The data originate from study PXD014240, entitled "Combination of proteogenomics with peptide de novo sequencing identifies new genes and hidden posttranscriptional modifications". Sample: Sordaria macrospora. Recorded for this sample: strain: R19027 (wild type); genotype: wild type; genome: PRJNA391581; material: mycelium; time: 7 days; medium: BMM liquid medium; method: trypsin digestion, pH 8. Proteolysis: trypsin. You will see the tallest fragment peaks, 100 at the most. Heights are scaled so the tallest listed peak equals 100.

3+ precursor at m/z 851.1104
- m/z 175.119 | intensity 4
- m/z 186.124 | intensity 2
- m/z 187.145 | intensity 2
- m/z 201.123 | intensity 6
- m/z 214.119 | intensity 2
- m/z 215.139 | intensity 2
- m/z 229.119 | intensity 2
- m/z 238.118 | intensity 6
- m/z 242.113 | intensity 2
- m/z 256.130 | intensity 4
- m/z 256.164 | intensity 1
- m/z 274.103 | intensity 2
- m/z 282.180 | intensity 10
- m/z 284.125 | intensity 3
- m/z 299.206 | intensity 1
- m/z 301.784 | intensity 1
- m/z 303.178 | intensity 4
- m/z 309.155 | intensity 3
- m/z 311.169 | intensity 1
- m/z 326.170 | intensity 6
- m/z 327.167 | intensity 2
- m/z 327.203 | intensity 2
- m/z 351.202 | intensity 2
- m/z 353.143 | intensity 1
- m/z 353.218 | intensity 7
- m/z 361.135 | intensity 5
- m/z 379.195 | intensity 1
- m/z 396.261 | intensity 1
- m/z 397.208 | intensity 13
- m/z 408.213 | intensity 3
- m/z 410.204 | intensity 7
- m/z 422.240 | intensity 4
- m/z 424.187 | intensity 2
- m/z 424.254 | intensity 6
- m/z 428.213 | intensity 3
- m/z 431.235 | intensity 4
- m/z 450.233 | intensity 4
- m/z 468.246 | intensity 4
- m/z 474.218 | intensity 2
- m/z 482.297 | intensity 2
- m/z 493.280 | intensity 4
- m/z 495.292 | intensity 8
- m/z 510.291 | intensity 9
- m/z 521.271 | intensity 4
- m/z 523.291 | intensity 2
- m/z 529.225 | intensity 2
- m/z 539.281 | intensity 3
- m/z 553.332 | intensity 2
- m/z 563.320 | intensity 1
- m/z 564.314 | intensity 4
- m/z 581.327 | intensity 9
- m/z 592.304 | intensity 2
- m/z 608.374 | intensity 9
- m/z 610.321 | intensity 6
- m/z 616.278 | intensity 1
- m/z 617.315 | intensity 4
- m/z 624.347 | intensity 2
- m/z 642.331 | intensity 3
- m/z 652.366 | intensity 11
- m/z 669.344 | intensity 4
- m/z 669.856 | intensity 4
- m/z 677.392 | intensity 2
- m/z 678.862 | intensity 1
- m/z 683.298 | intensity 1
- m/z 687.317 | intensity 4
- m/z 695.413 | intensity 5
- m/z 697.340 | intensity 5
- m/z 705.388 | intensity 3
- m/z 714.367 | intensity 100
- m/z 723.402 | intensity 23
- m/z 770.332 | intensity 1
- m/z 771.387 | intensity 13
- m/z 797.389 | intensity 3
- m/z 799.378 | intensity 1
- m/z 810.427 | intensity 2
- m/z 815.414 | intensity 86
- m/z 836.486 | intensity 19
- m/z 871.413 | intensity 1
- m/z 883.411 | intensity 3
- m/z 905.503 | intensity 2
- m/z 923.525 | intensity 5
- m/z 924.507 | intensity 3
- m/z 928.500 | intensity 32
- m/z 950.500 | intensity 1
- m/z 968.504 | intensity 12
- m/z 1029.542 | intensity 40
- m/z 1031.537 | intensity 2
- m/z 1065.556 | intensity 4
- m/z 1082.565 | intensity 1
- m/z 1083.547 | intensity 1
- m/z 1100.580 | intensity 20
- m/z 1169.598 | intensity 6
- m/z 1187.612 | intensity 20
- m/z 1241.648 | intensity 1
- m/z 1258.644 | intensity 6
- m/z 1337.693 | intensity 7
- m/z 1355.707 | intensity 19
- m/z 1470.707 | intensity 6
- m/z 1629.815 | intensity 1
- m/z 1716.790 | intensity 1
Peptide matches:
* DLPALAAALSSADPASATITPWQQR: 0.99
Modifications: none
Formula: C112H179N31O37
Precursor error: +0.6 ppm
Intensity explained: 80%
From protein: Mitotic checkpoint protein BUB3 (SMACR_04766, A0A8S9A0V2)
Protein positions: 169-193
Termini: one end was not made by the enzyme
Order not shown by the fragments: D1-L2, A12-D13
Assignments: y1 (175.12); int TI-CO (187.15); a2 (201.12); int AAA (214.12); int TI (215.14); b2 (229.12); int PAS-H2O (238.12); int PAS (256.13); int ALA (256.16); int SAD (274.10); int LPA (282.18); int ADP (284.13); y2 (303.18); b3 (326.17); int PASA (327.17); int ALAA (327.20); int PALA (353.22); int SSAD (361.14); b4-H2O (379.20); b4 (397.21); y6^2 (408.21); int PALAA (424.25); int PASAT (428.21); y3 (431.24); a5 (482.30); int PALAAA (495.29); b5 (510.29); a6 (553.33); b6-H2O (563.32); b6 (581.33); y4 (617.32); b7 (652.37); y12-H2O^2 (669.34); y5-NH3 (697.34); b8-H2O (705.39); y5 (714.37); b8 (723.40); y14^2 (771.39); y6 (815.41); b9 (836.49); b10-H2O (905.50); b10 (923.53); y7 (928.50); y8 (1029.54); y9-H2O (1082.57); y9-NH3 (1083.55); y9 (1100.58); y10-H2O (1169.60); y10 (1187.61); y11 (1258.64); y12-H2O (1337.69); y12 (1355.71)